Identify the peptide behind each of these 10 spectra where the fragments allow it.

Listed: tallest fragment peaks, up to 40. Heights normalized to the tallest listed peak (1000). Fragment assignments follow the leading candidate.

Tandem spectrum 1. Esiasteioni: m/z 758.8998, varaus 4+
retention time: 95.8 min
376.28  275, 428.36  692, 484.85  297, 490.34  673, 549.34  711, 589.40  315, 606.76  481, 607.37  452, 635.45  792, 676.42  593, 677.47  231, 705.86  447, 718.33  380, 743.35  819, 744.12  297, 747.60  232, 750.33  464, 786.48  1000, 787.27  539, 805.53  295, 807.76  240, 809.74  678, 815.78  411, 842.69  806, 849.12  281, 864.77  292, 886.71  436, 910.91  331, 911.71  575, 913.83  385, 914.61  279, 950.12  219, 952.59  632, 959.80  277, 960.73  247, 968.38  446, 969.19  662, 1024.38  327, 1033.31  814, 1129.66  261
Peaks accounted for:
mz,ion
376.28,y1
428.36,b5(2+)
484.85,b6(2+)
490.34,y2
549.34,b7(2+)
589.40,y3
606.76,b8(2+)
635.45,b9(2+) or b12(3+)
676.42,y4
677.47,y4 13C
705.86,b14(3+)
718.33,b4
805.53,y5
815.78,y17(3+) or b17(3+)
849.12,y18(3+)
886.71,b19(3+)
910.91,y12(2+)
952.59,b12(2+)
959.80,y13-18(2+)
968.38,b6 or y13(2+)
1033.31,y14(2+)
1129.66,y8
First choice: [TMT6plex]-EETEHLEN[Deamidated]GNK[TMT6plex]YPNLESVNK[TMT6plex]
Match confidence: 95%
Not ruled out: none
PTMs: a TMT 6/10/11-plex tag on the N-terminus, deamidation on N8, a TMT 6/10/11-plex tag on K11 and a TMT 6/10/11-plex tag on K20
Precursor mass error: -0.2 ppm
Protein: Erbin (ERBIN, Q96RT1)
Taxon: Homo sapiens

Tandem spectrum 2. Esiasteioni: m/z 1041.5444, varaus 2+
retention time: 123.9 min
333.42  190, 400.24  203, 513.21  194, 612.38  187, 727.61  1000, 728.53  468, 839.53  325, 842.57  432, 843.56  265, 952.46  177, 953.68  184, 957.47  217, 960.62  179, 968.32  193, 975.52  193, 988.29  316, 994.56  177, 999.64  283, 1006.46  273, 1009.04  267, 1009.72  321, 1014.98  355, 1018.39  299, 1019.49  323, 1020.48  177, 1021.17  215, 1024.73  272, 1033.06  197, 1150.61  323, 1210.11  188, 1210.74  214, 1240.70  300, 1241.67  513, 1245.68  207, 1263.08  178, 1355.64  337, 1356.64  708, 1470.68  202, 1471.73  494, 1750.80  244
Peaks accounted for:
mz,ion
400.24,b2
513.21,b3
612.38,b4
727.61,b5
728.53,b5 13C
842.57,b6
843.56,b6 13C
953.68,y9
1024.73,b8-18
1240.70,y12
1355.64,y13
1470.68,y14
First choice: [TMT6plex]-VALVN[Deamidated]DSLSDVTSTTSSR
Match confidence: 75%
Not ruled out: none

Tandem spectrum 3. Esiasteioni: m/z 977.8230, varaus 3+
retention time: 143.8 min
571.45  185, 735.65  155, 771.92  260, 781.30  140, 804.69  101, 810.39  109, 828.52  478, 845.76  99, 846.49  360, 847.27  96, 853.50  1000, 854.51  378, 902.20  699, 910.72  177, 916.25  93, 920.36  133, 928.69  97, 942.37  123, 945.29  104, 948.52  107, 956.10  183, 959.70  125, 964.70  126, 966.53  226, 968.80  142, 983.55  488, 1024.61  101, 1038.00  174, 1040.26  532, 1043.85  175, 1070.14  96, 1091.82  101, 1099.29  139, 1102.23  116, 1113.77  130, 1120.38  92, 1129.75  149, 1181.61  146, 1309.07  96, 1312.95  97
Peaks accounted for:
mz,ion
571.45,y5
771.92,b12(2+)
828.52,b13(2+)
846.49,b6
853.50,y8
854.51,y8 13C
902.20,b14(2+)
948.52,y9-18
966.53,y9
983.55,b15(2+)
1040.26,b16(2+)
1043.85,y18(2+)
1129.75,y10
First choice: [TMT6plex]-C[Carbamidomethyl]LGN[Deamidated]GNPPPEEFLFYLPGQPEGIR
Match confidence: 65%
Not ruled out: [TMT6plex]-C[Carbamidomethyl]LGNGN[Deamidated]PPPEEFLFYLPGQPEGIR - 20%
The fragments leave the site open.
Protein: CD166 antigen (ALCAM, Q13740)
Taxon: Homo sapiens

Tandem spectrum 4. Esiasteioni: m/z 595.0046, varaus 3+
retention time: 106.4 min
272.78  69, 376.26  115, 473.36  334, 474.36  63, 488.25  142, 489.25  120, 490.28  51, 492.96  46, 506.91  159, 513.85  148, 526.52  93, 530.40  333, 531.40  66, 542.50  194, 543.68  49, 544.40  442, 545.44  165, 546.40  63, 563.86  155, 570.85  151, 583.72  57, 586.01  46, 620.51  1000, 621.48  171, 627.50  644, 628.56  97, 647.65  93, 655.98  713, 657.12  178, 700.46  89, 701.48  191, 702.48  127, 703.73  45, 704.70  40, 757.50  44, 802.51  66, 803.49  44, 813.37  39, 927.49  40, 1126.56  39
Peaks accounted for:
mz,ion
272.78,y3(2+)
473.36,b3
474.36,b3 13C
506.91,b8(2+)
526.52,y3-18
544.40,y3
545.44,y3 13C
563.86,b9(2+)
620.51,b10(2+)
655.98,y10(2+)
1126.56,b9
First choice: [TMT6plex]-GEGPEVDVNLPK[TMT6plex]A
Match confidence: 60%
Not ruled out: none

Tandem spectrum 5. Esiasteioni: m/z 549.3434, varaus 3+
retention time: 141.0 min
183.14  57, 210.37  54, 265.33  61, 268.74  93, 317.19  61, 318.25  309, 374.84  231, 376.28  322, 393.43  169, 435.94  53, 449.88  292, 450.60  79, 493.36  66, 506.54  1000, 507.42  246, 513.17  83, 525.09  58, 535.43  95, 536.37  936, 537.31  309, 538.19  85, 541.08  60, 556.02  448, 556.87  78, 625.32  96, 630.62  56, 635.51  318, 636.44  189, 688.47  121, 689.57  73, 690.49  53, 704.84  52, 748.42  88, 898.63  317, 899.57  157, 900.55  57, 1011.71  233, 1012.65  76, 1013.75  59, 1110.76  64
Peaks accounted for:
mz,ion
268.74,y2(2+)
318.25,y3(2+)
374.84,y4(2+)
376.28,y1
393.43,b5(2+)
449.88,b6(2+)
506.54,b7(2+)
536.37,y2
537.31,y2 13C
556.02,b8(2+)
635.51,y3
688.47,b4
748.42,y4
898.63,b6
899.57,b6 13C
1011.71,b7
1012.65,b7 13C
1110.76,b8
First choice: [TMT6plex]-MLTLPILVC[Carbamidomethyl]K[TMT6plex]
Match confidence: 99%
Not ruled out: none
PTMs: a TMT 6/10/11-plex tag on the N-terminus, carbamidomethylation on C9 and a TMT 6/10/11-plex tag on K10
Precursor mass error: +0.4 ppm
Protein: Retinoic acid-induced protein 3 (GPRC5A, Q8NFJ5)
Taxon: Homo sapiens

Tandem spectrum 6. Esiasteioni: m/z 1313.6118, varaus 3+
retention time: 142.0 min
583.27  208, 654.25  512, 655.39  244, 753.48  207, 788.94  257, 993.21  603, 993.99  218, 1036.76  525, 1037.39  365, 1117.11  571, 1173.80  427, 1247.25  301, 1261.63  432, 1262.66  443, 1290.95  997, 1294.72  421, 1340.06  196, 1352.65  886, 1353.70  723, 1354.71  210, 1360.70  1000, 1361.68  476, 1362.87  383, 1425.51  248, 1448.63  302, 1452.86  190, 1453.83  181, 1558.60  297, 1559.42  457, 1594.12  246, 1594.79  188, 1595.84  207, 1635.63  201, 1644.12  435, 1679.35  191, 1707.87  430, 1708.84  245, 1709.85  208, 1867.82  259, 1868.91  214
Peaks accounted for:
mz,ion
583.27,y5
654.25,y6
655.39,y6 13C
753.48,y7
993.21,y19(2+)
1036.76,y20(2+)
1261.63,b10
1340.06,y25(2+)
1352.65,y13
1353.70,y13 13C
1360.70,b11
1361.68,b11 13C
1558.60,b27(2+)
1594.12,b28(2+)
1594.79,b13
1595.84,b13 13C
1707.87,b14
1708.84,b14 13C
1867.82,b15
1868.91,b15 13C
First choice: [TMT6plex]-IGESEDC[Carbamidomethyl]AGIVSFLC[Carbamidomethyl]SPDASYVN[Deamidated]GENIAVAGYSTR
Match confidence: 65%
Not ruled out: [TMT6plex]-IGESEDC[Carbamidomethyl]AGIVSFLC[Carbamidomethyl]SPDASYVNGEN[Deamidated]IAVAGYSTR - 15%
The fragments leave the site open.

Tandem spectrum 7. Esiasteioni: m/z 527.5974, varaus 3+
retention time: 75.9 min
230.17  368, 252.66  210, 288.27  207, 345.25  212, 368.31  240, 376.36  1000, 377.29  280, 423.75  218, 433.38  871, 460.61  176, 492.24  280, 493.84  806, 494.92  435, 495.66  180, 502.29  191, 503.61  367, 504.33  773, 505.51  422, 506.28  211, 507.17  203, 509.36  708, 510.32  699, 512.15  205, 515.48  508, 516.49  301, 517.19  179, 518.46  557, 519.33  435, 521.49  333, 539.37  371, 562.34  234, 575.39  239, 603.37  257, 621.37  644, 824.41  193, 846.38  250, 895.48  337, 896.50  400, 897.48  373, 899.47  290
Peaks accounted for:
mz,ion
252.66,y2(2+)
288.27,y3(2+)
368.31,y4(2+)
376.36,y1
377.29,y1 13C
423.75,b5(2+) or y5-18(2+)
503.61,b6(2+)
504.33,y2
517.19,a2
539.37,b7(2+)
575.39,y3
603.37,b8(2+)
846.38,b5
First choice: [TMT6plex]-WEN[Deamidated]GEC[Carbamidomethyl]AQK[TMT6plex]
Match confidence: 90%
Not ruled out: none
PTMs: a TMT 6/10/11-plex tag on the N-terminus, deamidation on N3, carbamidomethylation on C6 and a TMT 6/10/11-plex tag on K9
Precursor mass error: -0.2 ppm
Protein: Beta-lactoglobulin (LGB, P02754)
Taxon: Bos taurus

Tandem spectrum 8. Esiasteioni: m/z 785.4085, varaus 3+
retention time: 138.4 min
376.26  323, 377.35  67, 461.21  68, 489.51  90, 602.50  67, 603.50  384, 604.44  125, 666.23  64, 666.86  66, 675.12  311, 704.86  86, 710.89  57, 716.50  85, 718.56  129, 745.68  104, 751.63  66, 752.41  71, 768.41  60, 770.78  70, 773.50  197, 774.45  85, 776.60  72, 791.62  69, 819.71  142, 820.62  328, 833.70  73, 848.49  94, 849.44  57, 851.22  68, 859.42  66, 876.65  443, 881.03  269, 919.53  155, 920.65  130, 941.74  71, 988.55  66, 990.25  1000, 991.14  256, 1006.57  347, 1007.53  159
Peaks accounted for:
mz,ion
376.26,y1
377.35,y1 13C
489.51,y2
602.50,b4
603.50,y3
604.44,y3 13C
675.12,y10(2+)
716.50,y4
718.56,y11(2+)
773.50,y5
774.45,y5 13C
791.62,b13(2+)
819.71,y13(2+)
848.49,b6
849.44,b6 13C
876.65,b15(2+)
919.53,b7
920.65,y6
988.55,b8-18
990.25,b17(2+)
1006.57,b8
1007.53,b8 13C
First choice: [TMT6plex]-GPAFN[Deamidated]MASPESDFGINLK[TMT6plex]
Match confidence: 95%
Not ruled out: none
PTMs: a TMT 6/10/11-plex tag on the N-terminus, deamidation on N5 and a TMT 6/10/11-plex tag on K18
Precursor mass error: +0.3 ppm
Protein: Neuroblast differentiation-associated protein AHNAK (AHNAK, Q09666)
Taxon: Homo sapiens

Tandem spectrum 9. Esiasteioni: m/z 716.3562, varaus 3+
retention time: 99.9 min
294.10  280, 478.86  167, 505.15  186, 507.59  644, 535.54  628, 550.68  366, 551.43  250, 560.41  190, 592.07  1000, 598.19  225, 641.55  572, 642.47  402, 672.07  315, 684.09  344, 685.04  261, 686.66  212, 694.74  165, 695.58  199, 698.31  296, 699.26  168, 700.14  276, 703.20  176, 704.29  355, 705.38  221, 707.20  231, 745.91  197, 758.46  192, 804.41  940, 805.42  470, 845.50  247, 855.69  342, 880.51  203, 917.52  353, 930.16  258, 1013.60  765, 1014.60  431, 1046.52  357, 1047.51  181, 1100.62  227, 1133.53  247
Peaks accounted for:
mz,ion
507.59,y9(2+)
550.68,y10(2+)
672.07,y12(2+)
694.74,b12(2+)
758.46,y6
804.41,b6
805.42,b6 13C
845.50,y7
880.51,b15(2+)
917.52,b7
930.16,b16(2+)
1013.60,y9
1014.60,y9 13C
1046.52,b8
1047.51,b8 13C
1100.62,y10
1133.53,b9
First choice: [TMT6plex]-NGC[Carbamidomethyl]GGEIESPASSFHVLR with an M+1 precursor
Match confidence: 90%
Not ruled out: none
PTMs: a TMT 6/10/11-plex tag on the N-terminus and carbamidomethylation on C3
Protein: Integrin beta-5 (ITGB5, P18084)
Taxon: Homo sapiens

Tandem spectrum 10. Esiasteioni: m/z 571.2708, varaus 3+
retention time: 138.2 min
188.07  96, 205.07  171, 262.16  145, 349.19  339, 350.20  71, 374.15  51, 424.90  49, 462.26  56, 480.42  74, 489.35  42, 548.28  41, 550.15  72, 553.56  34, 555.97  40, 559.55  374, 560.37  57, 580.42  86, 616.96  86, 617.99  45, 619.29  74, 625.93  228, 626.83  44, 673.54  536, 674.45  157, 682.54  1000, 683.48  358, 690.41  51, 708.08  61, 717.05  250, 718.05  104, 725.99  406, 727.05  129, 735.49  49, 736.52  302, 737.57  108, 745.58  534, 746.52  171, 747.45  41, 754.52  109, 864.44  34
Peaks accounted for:
mz,ion
205.07,y1
262.16,y2
349.19,y3
350.20,y3 13C
424.90,b7(2+)
462.26,y4
480.42,b8-18(2+)
489.35,b8(2+)
548.28,b3
616.96,b10-18(2+)
619.29,b4
625.93,b10(2+)
673.54,b11-18(2+)
682.54,b11(2+)
690.41,b5
717.05,b12-18(2+)
725.99,b12(2+)
735.49,y6
745.58,b13-18(2+)
754.52,b13(2+)
864.44,y7
First choice: [TMT6plex]-SC[Carbamidomethyl]AAAGTEC[Carbamidomethyl]LISGW
Match confidence: 90%
Not ruled out: none
PTMs: a TMT 6/10/11-plex tag on the N-terminus, carbamidomethylation on C2 and carbamidomethylation on C9
Precursor mass error: -0.2 ppm
Protein: Trypsin (P00761)
Taxon: Sus scrofa

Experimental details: Species: Homo sapiens. On-bead tryptic digestion of proximity-labeled proteins, TMT 11-plex labeling, high-pH reversed-phase fractionation into eight fractions; nanoLC C18 50 cm, Orbitrap Fusion with multinotch SPS-MS3 quantitation. Protease used: trypsin. Recorded with CID fragmentation (instrument: Orbitrap Fusion). Fragment tolerance: 0.5 m/z.